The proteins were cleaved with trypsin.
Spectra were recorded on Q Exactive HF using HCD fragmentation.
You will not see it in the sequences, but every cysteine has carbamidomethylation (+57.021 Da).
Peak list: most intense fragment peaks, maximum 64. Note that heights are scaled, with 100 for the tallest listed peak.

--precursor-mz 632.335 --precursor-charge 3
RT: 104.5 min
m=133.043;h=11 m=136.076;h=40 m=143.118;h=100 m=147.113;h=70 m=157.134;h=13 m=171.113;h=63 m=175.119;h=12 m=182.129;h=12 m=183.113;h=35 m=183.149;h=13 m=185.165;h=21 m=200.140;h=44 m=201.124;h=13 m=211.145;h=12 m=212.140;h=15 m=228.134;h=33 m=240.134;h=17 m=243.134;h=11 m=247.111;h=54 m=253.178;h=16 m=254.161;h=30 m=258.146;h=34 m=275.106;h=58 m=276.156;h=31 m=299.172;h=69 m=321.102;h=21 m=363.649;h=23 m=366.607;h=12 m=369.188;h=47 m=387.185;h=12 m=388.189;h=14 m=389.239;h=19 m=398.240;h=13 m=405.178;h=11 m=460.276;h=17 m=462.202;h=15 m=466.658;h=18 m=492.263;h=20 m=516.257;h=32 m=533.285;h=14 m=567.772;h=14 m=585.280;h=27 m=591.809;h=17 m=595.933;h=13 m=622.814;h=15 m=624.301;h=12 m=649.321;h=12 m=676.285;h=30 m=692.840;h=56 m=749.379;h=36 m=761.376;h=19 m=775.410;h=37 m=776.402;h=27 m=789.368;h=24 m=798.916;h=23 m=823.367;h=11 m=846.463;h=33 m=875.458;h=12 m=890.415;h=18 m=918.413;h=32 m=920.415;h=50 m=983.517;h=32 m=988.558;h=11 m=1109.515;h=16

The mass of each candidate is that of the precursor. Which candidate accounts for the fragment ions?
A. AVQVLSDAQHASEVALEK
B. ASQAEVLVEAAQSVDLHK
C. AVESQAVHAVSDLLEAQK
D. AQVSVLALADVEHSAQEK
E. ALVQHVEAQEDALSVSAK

Answer: A, AVQVLSDAQHASEVALEK.

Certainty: 99%
Peak annotations: y1 (147.11); y2 (276.16); y3 (389.24); y4 (460.28); y7 (775.41); y8 (846.46); y9 (983.52); y9++ (492.26); y11++ (591.81); y12++ (649.32); y13++ (692.84); y14++ (749.38); y15++ (798.92); b2 (171.11); b3 (299.17); b4 (398.24); y2-H2O (258.15); a2 (143.12); int(LS-H2O) (183.11); int(VQ-CO) (200.14); int(LS) (201.12); int(VQ) (228.13); int(LE) (243.13); int(LSDA) (387.19)